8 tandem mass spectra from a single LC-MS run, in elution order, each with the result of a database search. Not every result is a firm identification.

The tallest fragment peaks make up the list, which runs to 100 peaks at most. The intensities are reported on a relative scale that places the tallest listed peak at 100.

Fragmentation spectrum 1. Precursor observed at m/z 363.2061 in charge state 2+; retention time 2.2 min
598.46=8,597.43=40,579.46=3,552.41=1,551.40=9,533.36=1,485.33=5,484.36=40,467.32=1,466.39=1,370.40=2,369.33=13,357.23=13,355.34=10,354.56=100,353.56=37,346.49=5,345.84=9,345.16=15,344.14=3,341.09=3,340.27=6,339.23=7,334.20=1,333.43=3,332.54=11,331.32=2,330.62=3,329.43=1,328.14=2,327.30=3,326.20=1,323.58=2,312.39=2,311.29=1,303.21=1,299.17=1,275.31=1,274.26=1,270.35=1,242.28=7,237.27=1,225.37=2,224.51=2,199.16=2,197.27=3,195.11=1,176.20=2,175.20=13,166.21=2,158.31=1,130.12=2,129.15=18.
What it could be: not identified

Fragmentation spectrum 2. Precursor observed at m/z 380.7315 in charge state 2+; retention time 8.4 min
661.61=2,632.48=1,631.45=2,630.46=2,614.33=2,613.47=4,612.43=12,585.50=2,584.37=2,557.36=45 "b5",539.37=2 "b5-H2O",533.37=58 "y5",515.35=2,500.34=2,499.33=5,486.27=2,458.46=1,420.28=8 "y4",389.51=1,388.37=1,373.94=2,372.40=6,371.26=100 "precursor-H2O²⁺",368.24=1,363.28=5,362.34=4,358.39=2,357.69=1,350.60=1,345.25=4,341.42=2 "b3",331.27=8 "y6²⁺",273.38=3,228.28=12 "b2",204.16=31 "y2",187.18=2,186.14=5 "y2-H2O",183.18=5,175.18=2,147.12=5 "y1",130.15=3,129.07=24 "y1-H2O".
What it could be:
- VKITDGK	leaning

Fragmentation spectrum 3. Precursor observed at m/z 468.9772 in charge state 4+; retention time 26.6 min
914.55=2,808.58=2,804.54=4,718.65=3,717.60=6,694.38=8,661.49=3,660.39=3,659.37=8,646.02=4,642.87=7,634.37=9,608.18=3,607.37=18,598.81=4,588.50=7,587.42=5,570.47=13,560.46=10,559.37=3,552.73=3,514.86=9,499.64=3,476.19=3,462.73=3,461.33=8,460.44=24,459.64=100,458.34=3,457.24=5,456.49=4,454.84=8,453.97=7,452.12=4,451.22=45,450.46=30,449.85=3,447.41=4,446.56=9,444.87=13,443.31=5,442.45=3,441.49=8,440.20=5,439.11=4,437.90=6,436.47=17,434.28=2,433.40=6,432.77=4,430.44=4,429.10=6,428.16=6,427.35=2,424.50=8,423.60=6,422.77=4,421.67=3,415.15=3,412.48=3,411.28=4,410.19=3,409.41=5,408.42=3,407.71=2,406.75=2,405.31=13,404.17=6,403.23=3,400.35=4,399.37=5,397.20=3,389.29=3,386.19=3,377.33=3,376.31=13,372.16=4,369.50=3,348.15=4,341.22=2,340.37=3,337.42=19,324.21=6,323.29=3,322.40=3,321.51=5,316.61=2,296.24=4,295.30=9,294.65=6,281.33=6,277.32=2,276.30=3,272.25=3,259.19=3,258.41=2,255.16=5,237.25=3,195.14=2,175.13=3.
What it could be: no peptide assigned

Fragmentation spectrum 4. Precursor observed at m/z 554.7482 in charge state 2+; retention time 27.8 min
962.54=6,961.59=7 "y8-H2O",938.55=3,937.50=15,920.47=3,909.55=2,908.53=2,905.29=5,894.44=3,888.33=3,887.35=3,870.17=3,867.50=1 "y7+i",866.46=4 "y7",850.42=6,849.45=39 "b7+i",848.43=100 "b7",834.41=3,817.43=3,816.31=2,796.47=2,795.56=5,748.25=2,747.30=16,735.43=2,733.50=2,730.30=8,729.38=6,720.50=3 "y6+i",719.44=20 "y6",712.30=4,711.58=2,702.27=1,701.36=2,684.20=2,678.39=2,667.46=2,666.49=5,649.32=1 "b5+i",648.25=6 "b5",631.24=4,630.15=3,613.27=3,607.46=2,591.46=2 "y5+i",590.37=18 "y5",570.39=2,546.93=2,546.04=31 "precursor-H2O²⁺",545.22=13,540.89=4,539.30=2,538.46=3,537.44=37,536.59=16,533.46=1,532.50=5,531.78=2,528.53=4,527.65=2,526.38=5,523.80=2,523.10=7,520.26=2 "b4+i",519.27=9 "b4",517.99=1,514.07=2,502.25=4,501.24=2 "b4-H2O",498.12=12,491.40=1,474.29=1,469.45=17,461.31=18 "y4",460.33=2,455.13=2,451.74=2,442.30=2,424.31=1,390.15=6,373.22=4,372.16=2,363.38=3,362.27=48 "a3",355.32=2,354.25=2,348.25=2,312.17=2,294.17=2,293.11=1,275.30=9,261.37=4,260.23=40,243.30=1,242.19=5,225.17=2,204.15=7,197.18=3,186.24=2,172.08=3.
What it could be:
- EIM[+15.9949]EEAENK	tentative

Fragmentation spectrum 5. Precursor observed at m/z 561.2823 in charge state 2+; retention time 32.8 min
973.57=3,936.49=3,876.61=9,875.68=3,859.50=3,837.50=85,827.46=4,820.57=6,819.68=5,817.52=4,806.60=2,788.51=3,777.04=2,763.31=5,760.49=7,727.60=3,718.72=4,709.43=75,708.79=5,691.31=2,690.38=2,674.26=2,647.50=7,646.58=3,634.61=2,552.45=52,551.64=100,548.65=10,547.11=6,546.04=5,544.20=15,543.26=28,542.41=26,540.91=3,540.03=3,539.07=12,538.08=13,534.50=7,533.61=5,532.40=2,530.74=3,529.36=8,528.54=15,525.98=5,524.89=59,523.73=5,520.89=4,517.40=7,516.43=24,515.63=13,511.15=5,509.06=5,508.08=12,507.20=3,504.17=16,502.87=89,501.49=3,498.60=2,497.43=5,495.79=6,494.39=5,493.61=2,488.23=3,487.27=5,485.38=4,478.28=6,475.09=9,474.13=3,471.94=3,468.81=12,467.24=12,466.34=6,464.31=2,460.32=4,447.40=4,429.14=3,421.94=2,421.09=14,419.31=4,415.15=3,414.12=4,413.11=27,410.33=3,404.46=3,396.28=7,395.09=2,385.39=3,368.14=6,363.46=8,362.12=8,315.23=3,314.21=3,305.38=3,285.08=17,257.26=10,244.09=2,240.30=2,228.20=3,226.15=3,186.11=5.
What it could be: no reliable match

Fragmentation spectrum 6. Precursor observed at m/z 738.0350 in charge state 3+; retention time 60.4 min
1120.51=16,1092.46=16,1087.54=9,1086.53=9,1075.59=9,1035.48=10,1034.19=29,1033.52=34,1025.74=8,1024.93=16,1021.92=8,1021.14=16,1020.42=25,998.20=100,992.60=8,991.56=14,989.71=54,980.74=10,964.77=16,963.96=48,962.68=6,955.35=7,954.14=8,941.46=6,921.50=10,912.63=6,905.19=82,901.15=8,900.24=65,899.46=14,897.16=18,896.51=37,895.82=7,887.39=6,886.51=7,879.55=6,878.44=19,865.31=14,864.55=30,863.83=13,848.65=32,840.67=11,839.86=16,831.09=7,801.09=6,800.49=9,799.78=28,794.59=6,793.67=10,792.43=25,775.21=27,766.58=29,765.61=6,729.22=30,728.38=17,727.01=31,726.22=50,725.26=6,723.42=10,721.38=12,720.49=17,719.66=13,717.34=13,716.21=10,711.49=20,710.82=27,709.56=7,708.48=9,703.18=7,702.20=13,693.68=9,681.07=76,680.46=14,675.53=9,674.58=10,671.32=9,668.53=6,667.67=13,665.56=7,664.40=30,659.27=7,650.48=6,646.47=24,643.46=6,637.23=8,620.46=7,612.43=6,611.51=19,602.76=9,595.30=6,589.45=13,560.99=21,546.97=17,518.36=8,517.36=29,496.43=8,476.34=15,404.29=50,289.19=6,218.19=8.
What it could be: unidentified

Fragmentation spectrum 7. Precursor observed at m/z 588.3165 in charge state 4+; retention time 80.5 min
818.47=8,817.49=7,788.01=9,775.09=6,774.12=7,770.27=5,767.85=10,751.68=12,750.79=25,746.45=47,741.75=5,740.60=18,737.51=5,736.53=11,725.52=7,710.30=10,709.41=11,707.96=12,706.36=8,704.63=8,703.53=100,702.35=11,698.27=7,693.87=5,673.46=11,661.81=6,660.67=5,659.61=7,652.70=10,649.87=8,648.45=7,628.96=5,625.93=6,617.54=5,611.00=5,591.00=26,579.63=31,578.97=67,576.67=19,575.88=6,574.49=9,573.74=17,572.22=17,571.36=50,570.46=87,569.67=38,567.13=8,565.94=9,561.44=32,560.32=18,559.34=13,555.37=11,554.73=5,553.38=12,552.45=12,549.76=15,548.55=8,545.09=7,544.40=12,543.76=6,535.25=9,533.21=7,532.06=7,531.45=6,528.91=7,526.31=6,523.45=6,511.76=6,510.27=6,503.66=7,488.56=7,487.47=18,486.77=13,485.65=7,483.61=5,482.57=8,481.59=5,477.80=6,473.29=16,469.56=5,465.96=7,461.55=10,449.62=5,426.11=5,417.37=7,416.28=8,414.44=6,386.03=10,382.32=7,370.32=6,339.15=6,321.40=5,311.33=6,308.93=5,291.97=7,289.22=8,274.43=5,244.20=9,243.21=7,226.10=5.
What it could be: not identified

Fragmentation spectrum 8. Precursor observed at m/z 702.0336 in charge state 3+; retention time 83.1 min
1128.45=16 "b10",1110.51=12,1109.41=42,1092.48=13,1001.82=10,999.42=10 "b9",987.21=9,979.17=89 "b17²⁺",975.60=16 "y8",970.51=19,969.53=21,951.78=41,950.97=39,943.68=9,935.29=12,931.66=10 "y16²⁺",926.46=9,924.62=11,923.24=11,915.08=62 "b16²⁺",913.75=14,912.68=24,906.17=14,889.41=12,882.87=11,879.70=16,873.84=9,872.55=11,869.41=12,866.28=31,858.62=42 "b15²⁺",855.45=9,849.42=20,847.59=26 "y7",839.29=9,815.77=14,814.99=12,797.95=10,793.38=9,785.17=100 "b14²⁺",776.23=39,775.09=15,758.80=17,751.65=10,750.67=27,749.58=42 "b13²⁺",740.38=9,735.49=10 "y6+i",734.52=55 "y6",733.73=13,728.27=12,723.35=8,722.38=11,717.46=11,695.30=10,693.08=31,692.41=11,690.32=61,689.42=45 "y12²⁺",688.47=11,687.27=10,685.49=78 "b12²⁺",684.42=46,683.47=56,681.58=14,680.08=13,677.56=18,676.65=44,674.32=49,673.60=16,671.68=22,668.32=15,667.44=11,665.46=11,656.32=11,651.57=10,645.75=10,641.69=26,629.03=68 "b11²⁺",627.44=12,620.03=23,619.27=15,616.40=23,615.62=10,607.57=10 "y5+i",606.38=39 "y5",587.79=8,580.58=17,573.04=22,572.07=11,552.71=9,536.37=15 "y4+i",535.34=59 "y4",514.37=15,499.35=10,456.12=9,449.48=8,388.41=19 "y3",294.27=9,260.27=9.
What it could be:
- IQSIHFDASEQLQAFIQK with an M+1 precursor	fairly confident

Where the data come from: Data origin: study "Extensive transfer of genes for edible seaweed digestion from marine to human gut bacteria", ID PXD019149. The biological source of the sample is Bacteroides thetaiotaomicron. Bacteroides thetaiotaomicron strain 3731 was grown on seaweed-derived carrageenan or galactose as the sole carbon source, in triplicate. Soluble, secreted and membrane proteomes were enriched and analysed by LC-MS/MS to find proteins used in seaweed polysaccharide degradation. Cells harvested in mid-exponential phase; soluble proteome by sonication, then SDS-PAGE with 10 gel slices and trypsin digestion; nano-UPLC C18 reversed-phase on LTQ-Orbitrap. Experimental condition: strain: 3731. Digestion was done with trypsin. The instrument in this experiment was LTQ Orbitrap Classic; ions were fragmented by CID. Fragment tolerance: 0.5 m/z.